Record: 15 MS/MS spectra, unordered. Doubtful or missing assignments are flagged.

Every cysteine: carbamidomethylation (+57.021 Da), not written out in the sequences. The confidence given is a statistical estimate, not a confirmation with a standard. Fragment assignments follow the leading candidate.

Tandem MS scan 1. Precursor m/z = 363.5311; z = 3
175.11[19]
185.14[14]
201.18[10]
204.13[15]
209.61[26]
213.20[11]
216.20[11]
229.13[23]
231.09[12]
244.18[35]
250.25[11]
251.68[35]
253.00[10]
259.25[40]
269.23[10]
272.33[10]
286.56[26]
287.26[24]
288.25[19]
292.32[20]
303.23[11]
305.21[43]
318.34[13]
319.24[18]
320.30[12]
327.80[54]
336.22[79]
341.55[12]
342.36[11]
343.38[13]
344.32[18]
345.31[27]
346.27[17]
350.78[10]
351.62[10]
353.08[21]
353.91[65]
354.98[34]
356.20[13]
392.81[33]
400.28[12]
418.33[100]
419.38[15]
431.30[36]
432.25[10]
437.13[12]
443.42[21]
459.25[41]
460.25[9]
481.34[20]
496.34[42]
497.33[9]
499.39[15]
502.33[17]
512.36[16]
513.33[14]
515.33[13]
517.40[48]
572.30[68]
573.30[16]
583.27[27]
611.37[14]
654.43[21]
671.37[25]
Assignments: {"y(2)+": 204.13, "b(2)+": 231.09, "y(5)++": 259.25, "y(3)+": 305.21, "b(6)++": 336.22, "b(7)++": 392.81, "y(4)-H2O+": 400.28, "y(4)+": 418.33, "y(4)+ isotope": 419.38, "b(8)++": 443.42, "b(4)+": 459.25, "b(4)+ isotope": 460.25, "y(5)+": 517.40, "b(5)+": 572.30, "b(5)+ isotope": 573.30, "b(6)+": 671.37}
Peptide call: DDEVIVLTGK (very high)
Residues whose order the peaks leave open: E3-V4, G9-K10

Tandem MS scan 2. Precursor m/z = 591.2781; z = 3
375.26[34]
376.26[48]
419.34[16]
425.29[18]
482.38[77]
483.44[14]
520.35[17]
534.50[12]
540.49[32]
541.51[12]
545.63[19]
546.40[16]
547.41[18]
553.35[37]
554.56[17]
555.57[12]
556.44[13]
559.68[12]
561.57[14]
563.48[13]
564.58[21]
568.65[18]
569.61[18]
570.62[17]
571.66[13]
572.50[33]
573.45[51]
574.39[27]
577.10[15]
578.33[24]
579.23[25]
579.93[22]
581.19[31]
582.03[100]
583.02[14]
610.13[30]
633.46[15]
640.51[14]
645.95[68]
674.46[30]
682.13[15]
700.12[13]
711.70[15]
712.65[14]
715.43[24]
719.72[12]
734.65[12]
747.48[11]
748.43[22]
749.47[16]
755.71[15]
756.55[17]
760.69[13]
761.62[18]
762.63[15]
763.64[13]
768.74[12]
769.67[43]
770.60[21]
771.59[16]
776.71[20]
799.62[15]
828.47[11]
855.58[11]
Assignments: {"y(3)+": 425.29, "y(4)+": 482.38, "y(4)+ isotope": 483.44, "y(5)+": 553.35, "b(11)++": 645.95, "b(12)++": 674.46, "b(6)+": 715.43, "b(14)++": 799.62, "b(7)+": 828.47}
Peptide call: M[Oxidation]TPQQILDFEAGYSR (low); or M[Oxidation]TPQQLLDFEAGYSR (low)
These differ only by I and L, which have the same mass.

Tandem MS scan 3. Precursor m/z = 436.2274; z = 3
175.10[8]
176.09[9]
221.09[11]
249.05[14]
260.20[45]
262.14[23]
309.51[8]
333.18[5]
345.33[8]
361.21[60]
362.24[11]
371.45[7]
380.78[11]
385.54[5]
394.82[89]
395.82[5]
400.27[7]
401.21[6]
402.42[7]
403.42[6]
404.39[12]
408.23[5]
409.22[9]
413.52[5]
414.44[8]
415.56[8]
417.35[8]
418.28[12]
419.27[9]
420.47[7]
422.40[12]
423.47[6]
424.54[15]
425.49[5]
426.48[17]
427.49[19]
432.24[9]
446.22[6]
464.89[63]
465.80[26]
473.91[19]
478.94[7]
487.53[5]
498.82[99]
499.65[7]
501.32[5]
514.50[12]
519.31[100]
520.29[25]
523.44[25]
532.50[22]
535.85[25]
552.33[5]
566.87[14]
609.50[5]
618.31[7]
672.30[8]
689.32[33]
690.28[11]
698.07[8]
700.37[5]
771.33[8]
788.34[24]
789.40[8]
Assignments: {"y(1)+": 175.10, "y(5)++": 260.20, "y(2)+ or b(2)+": 262.14, "b(6)++ or y(6)++": 309.51, "b(3)+": 333.18, "y(7)++ or b(7)++": 345.33, "y(3)+": 361.21, "y(3)+ isotope": 362.24, "b(8)++": 394.82, "a(4)+": 418.28, "y(9)-H2O++": 422.40, "y(4)+": 432.24, "b(4)+": 446.22, "b(10)-H2O++": 464.89, "b(10)++": 473.91, "y(5)-H2O+": 501.32, "b(11)-H2O++ or y(11)-H2O++": 514.50, "y(5)+": 519.31, "y(5)+ isotope": 520.29, "y(11)++ or b(11)++": 523.44, "b(12)++": 566.87, "b(7)+ or y(7)+": 689.32, "b(8)-NH3+": 771.33, "b(8)+": 788.34, "b(8)+ isotope": 789.40}
Peptide call: FNAIGDAVSAVSR (very high)
Residues whose order the peaks leave open: F1-A3, G5-V8, V11-S12

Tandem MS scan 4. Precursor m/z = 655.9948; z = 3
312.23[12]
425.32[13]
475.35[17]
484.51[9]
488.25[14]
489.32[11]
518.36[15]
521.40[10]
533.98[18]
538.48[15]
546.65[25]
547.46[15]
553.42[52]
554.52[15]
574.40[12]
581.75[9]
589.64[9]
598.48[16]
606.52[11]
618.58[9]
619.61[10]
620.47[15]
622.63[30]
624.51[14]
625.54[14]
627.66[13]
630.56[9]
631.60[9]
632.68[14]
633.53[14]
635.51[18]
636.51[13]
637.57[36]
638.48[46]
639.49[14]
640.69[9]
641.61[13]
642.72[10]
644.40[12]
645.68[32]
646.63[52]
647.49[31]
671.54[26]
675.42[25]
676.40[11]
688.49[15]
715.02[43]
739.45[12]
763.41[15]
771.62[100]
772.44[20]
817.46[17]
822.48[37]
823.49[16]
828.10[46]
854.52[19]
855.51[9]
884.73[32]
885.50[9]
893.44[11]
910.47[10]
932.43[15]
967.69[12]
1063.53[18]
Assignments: {"b(3)+": 312.23, "b(4)+": 425.32, "b(5)+": 538.48, "y(12)++": 671.54, "y(13)++": 715.02, "y(14)++": 771.62, "y(15)++": 828.10, "y(16)++": 884.73, "b(17)++": 910.47}
Peptide call: TPLIISGPAEDSSEMYKK (high)
Residues whose order the peaks leave open: T1-P2, G7-K17

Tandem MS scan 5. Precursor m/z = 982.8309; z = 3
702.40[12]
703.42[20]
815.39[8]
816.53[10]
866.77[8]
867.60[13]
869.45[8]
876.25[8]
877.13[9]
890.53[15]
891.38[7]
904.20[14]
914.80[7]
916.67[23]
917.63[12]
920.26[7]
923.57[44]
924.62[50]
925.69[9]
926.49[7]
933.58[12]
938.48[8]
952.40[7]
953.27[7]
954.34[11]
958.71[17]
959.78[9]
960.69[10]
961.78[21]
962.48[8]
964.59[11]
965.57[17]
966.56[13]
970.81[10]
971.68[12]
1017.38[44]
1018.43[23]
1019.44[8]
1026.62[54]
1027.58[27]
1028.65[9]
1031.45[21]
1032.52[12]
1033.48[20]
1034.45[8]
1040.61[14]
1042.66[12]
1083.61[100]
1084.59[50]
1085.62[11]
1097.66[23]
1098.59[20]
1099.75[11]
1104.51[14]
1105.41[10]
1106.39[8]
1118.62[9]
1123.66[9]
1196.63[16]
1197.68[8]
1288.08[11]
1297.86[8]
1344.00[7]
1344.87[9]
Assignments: {"y(6)+": 703.42, "y(7)+": 816.53, "b(17)-H2O++": 923.57, "y(18)++": 965.57, "b(9)+": 1017.38, "b(9)+ isotope": 1018.43, "y(9)+": 1026.62, "y(9)+ isotope": 1027.58, "y(10)+": 1083.61, "y(10)+ isotope": 1084.59, "b(10)+": 1104.51, "b(10)+ isotope": 1105.41, "y(11)+": 1196.63, "y(11)+ isotope": 1197.68, "y(12)+": 1297.86, "b(25)++": 1344.00}
Peptide call: [Gln->pyro-Glu]-QPCAHVDIISPTAFETIGPIISELINK (high)
Residues whose order the peaks leave open: Q1-I9, P11-E15, P19-I20, S22-I25, N26-K27

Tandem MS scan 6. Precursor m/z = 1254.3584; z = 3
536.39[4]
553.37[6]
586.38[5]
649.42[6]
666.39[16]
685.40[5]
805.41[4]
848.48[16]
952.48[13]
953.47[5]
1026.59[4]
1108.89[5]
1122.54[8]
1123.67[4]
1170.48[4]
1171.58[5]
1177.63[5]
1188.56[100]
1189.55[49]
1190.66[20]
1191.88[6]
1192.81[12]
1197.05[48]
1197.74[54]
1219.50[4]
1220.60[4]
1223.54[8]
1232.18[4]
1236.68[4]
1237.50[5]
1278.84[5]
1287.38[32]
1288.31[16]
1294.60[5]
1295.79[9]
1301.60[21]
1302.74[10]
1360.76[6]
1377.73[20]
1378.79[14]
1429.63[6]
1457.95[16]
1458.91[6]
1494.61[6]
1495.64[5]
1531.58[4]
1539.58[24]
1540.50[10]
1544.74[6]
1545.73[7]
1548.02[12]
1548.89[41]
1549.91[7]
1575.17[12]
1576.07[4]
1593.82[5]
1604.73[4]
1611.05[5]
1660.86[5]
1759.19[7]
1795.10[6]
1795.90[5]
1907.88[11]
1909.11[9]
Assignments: {"b(5)+": 553.37, "y(5)+": 586.38, "b(6)-NH3+": 649.42, "b(6)+": 666.39, "y(6)+": 685.40, "y(7)+": 848.48, "y(11)-H2O+": 1170.48, "y(11)-NH3+": 1171.58, "b(11)+": 1177.63, "y(11)+": 1188.56, "y(11)+ isotope": 1189.55, "y(22)++": 1192.81, "b(24)++": 1287.38, "y(12)+": 1301.60, "y(12)+ isotope": 1302.74, "b(13)-NH3+": 1360.76, "b(13)+": 1377.73, "b(13)+ isotope": 1378.79, "y(13)+": 1429.63, "y(29)-H2O++ or y(29)-NH3++": 1539.58, "y(14)+": 1544.74, "y(14)+ isotope": 1545.73, "y(29)++ or b(15)+": 1548.02, "y(30)++": 1604.73, "b(16)+": 1660.86}
Peptide call: VLINLLPNTAQTVGIINSELLDQLPDGAYVLNLAR (high)
Residues whose order the peaks leave open: V1-L5, P7-Q11, T12-V13, G14-I16, N17-L21, P25-A28, L31-R35

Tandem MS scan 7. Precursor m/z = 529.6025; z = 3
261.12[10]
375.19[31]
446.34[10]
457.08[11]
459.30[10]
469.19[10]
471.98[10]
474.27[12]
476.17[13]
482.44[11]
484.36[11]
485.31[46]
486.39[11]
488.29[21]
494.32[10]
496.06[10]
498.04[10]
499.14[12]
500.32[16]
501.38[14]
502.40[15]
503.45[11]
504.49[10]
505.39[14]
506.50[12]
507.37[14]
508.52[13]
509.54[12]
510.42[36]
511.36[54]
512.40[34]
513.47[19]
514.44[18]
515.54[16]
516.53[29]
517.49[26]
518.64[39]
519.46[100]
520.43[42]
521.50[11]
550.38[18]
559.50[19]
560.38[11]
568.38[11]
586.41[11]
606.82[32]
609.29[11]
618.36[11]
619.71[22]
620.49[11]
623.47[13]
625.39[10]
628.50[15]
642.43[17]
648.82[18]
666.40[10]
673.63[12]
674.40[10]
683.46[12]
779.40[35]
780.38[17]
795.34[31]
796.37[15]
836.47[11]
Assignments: {"y(3)+": 375.19, "b(5)+": 469.19, "y(4)+": 488.29, "y(9)++": 510.42, "b(11)++ or b(6)-H2O+": 550.38, "b(6)+": 568.38, "b(12)++": 606.82, "b(13)++": 642.43}
Peptide call: GLVAQVTDEDALAER (high)
Residues whose order the peaks leave open: G1-Q5, T7-A11, E14-R15

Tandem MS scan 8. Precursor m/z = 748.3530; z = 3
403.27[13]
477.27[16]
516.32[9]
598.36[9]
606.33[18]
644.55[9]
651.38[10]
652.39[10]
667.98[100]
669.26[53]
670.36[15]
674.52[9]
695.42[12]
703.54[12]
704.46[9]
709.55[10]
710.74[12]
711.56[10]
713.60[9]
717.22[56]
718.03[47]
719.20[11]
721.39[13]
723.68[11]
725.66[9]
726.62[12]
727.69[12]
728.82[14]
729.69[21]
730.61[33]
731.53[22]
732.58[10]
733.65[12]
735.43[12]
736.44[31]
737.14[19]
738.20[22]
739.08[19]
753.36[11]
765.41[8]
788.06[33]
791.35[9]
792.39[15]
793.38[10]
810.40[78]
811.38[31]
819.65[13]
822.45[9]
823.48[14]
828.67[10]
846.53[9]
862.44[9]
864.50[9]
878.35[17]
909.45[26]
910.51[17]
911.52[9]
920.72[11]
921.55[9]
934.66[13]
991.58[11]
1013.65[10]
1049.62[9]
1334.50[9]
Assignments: {"y(4)+": 477.27, "b(6)+": 598.36, "y(5)+": 606.33, "b(7)-H2O+": 651.38, "b(13)++": 667.98, "b(7)+": 669.26, "b(7)+ isotope": 670.36, "b(14)++": 717.22, "y(6)+": 753.36, "y(14)++": 788.06, "y(7)-H2O+": 792.39, "y(7)+": 810.40, "y(7)+ isotope": 811.38, "b(16)++": 819.65, "b(9)+ or y(15)++": 823.48, "y(8)+": 909.45, "y(8)+ isotope": 910.51, "b(18)++": 934.66, "b(19)++": 991.58}
Peptide call: TPDVNAAPGYSNFVGFETNSR (high)
Residues whose order the peaks leave open: T1-A6, P8-F13, S20-R21

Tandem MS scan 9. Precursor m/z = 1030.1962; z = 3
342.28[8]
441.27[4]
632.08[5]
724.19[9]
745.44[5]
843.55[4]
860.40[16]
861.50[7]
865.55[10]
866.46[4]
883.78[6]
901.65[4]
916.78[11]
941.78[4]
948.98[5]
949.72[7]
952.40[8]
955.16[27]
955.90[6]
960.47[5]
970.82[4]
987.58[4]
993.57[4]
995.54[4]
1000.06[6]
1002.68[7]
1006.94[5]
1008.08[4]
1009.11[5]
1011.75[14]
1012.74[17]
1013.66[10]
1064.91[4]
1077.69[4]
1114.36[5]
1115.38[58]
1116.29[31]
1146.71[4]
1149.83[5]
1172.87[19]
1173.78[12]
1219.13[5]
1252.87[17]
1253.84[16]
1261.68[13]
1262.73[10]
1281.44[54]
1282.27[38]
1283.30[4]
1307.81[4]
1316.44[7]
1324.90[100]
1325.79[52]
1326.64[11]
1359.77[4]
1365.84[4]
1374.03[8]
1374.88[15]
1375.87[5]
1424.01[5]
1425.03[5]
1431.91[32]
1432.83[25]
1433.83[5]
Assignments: {"b(3)+": 342.28, "b(4)+": 441.27, "y(13)++": 724.19, "b(7)+": 745.44, "b(8)+": 860.40, "b(8)+ isotope": 861.50, "y(7)+": 865.55, "y(7)+ isotope": 866.46, "y(16)++": 901.65, "y(25)+++": 916.78, "y(17)++": 952.40, "y(26)+++": 955.16, "y(18)++": 1002.68, "y(20)++": 1115.38, "y(10)-H2O+": 1146.71, "y(21)++": 1172.87, "y(22)++": 1252.87, "y(11)+": 1261.68, "y(11)+ isotope": 1262.73, "y(23)++": 1281.44, "y(24)++": 1324.90, "y(26)++": 1431.91}
Peptide call: IIDVSGCDPQTTLLEGKPLADHLLEPTR (high)
Residues whose order the peaks leave open: P9-Q10, L13-E15, G16-K17, P18-D21, H22-R28

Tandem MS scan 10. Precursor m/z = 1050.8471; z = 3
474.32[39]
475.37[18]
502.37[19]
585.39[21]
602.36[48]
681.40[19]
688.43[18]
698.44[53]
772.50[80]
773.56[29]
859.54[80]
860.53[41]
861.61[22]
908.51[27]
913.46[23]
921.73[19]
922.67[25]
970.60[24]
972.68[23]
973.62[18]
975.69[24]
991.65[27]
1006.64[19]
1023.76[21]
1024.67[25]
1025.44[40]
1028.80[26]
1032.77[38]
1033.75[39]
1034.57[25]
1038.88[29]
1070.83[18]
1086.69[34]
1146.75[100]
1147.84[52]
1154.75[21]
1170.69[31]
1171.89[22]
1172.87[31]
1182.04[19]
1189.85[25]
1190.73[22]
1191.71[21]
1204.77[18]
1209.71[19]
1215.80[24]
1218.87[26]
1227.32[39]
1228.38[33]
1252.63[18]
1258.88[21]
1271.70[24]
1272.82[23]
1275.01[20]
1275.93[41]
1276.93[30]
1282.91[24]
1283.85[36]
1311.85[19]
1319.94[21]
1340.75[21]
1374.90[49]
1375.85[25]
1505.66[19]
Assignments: {"y(4)+": 474.32, "y(5)-NH3+": 585.39, "y(5)+": 602.36, "b(6)-NH3+": 681.40, "b(6)+": 698.44, "y(7)+": 772.50, "y(7)+ isotope": 773.56, "y(8)+": 859.54, "y(8)+ isotope": 860.53, "b(8)+": 908.51, "y(9)+": 972.68, "y(9)+ isotope": 973.62, "b(9)-NH3+": 1006.64, "y(10)+": 1086.69, "b(20)++": 1146.75, "b(10)+": 1170.69, "b(10)+ isotope": 1171.89, "b(22)-H2O++": 1209.71, "y(11)+": 1215.80, "b(22)++": 1218.87, "y(22)++": 1227.32, "b(11)+": 1271.70, "b(11)+ isotope": 1272.82, "b(12)-H2O+": 1340.75, "b(25)++": 1374.90, "b(13)+": 1505.66}
Peptide call: VQLDNQPIDFTSFMADLENLSGLQAQQK (high)
Residues whose order the peaks leave open: V1-Q6, P7-I8, D9-F10, S12-F13, M14-L17, Q26-K28

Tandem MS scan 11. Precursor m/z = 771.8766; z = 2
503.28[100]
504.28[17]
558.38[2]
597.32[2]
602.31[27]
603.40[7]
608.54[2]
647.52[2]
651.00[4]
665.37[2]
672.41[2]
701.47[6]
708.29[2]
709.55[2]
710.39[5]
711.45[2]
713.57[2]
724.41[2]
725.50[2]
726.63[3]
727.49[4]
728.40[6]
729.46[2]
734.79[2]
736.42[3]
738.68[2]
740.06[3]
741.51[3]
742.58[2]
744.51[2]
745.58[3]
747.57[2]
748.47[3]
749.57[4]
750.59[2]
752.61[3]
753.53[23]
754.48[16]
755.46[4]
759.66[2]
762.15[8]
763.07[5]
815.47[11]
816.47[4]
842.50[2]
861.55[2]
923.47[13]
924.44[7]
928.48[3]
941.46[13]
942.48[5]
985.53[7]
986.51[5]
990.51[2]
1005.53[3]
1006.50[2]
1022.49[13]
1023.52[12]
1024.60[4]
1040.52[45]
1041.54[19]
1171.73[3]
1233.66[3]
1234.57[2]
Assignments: {"y(4)+": 503.28, "y(4)+ isotope": 504.28, "y(5)+": 602.31, "y(5)+ isotope": 603.40, "y(12)++": 651.00, "y(6)+": 701.47, "b(7)-H2O+": 710.39, "b(7)-H2O+ isotope": 711.45, "b(7)+": 728.40, "b(7)+ isotope": 729.46, "y(7)+": 815.47, "y(7)+ isotope": 816.47, "b(9)-H2O+": 923.47, "y(8)+": 928.48, "b(9)+": 941.46, "b(9)+ isotope": 942.48, "y(9)+": 985.53, "y(9)+ isotope": 986.51, "b(10)-H2O+": 1022.49, "b(10)+": 1040.52, "b(10)+ isotope": 1041.54, "y(11)+": 1171.73}
Peptide call: ELEGEGLNVVPCAR (very high)
Residues whose order the peaks leave open: E1-L2, G4-E5, P11-R14

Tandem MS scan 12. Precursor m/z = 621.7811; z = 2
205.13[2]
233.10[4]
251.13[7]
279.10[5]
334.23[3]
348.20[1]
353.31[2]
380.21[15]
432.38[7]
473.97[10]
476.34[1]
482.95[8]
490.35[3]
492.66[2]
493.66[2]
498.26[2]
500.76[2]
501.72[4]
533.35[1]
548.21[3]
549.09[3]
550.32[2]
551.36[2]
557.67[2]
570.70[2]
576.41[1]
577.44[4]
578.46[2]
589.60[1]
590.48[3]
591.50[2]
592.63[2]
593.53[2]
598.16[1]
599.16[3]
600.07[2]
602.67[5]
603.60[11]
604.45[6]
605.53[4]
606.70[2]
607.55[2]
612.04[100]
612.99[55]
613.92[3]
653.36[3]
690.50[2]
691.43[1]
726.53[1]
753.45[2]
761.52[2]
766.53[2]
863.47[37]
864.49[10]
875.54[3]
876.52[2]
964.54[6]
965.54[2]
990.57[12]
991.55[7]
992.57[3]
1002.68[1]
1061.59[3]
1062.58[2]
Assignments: {"a(2)+": 251.13, "b(2)+": 279.10, "b(3)+": 380.21, "y(7)++": 432.38, "y(8)-H2O++": 473.97, "y(8)++": 482.95, "y(4)+": 490.35, "b(5)+": 590.48, "y(5)+": 653.36, "b(6)+": 753.45, "y(7)+": 863.47, "y(7)+ isotope": 864.49, "y(8)+": 964.54, "y(8)+ isotope": 965.54}
Peptide call: DYTPLYDEAR (very high)
Residues whose order the peaks leave open: D1-Y2, P4-L5, D7-R10

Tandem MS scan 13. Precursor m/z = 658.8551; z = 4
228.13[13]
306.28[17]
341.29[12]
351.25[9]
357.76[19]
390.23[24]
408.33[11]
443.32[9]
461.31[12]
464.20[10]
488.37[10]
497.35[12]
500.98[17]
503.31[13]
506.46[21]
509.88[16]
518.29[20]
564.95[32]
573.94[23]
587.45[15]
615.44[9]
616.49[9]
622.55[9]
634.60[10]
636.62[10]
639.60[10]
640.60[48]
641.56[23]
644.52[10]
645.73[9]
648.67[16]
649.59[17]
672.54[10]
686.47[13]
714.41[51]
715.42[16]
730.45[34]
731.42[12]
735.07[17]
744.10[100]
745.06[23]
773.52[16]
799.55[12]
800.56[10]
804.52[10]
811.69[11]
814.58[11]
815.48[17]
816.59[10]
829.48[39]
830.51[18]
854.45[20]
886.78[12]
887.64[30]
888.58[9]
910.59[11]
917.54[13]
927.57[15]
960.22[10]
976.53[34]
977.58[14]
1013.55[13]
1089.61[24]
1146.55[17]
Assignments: {"y(2)+": 306.28, "y(6)++": 357.76, "y(7)++": 408.33, "b(4)-H2O+": 443.32, "b(4)+": 461.31, "y(9)++": 506.46, "y(4)+": 518.29, "y(6)+": 714.41, "y(6)+ isotope": 715.42, "y(14)++": 744.10, "b(7)+": 804.52, "b(15)++": 811.69, "y(7)+": 815.48, "y(7)+ isotope": 816.59, "b(8)+": 917.54, "b(18)++": 960.22}
Peptide call: LAYLSQQLTQPAPPLPVTPVPDMR (high)
Residues whose order the peaks leave open: L1-L4, S5-Q7, T9-Q10, P11-L15, P16-V17, P19-V20, P21-D22, M23-R24

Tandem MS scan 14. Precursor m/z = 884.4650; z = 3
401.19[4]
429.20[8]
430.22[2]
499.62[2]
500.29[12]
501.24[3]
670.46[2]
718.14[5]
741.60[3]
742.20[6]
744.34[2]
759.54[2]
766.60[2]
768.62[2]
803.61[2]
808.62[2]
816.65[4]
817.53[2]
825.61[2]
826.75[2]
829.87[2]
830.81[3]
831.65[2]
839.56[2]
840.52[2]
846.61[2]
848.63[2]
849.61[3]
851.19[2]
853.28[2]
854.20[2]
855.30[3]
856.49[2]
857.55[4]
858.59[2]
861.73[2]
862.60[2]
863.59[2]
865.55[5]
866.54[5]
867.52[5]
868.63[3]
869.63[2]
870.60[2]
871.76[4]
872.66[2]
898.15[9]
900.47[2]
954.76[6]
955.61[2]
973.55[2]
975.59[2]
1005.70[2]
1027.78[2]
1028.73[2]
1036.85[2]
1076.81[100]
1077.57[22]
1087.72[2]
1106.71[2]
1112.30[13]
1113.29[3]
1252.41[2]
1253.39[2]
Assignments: {"b(4)+": 429.20, "b(4)+ isotope": 430.22, "b(5)+": 500.29, "b(5)+ isotope": 501.24, "b(7)+": 744.34, "y(7)+": 816.65, "y(7)+ isotope": 817.53, "y(14)++": 849.61, "b(8)+": 857.55, "b(8)+ isotope": 858.59, "y(15)++": 898.15, "y(18)++": 1076.81, "y(19)++": 1112.30}
Peptide call: [Gln->pyro-Glu]-QFGLAPFLPEQIQFVHSQELLAR (high)
Residues whose order the peaks leave open: Q1-L4, P6-F7, E10-H16, S17-R23

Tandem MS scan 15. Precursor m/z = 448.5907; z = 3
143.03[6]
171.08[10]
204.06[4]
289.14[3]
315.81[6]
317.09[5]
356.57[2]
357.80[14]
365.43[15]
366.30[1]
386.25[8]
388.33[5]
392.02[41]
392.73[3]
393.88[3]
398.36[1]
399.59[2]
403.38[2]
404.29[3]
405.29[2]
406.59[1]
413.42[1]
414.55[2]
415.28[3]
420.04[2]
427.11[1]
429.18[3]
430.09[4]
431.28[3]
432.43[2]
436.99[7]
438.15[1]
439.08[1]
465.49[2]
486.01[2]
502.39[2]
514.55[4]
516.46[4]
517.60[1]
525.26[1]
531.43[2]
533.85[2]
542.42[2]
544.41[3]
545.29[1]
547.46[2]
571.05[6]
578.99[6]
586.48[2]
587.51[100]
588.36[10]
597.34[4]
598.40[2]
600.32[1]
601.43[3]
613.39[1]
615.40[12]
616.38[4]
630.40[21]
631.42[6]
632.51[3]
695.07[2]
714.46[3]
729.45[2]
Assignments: {"b(2)+": 171.08, "y(2)+": 204.06, "y(6)++": 315.81, "b(7)++": 357.80, "y(7)++": 365.43, "y(4)+": 388.33, "b(4)+": 415.28, "y(9)++": 465.49, "y(5)+": 516.46, "y(5)+ isotope": 517.60, "b(11)++": 571.05, "y(11)++": 587.51, "b(6)+": 615.40, "b(6)+ isotope": 616.38, "y(6)+": 630.40, "y(6)+ isotope": 631.42, "b(7)+": 714.46}
Peptide call: GLPFSIVNQALGK (very high)
Residues whose order the peaks leave open: G1-L2, P3-F4, S5-I6, A10-L11, G12-K13

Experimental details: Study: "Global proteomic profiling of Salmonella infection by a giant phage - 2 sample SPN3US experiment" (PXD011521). The study profiles the proteome of Salmonella enterica serovar Typhimurium cells infected with the giant phage SPN3US. It compares them with an uninfected culture at 20 minutes post infection. Each sample's gel lane was cut into six slices that were analysed separately. The digestion used trypsin. The data come from LTQ Orbitrap Velos. Fragment m/z values are accurate only to about 0.5.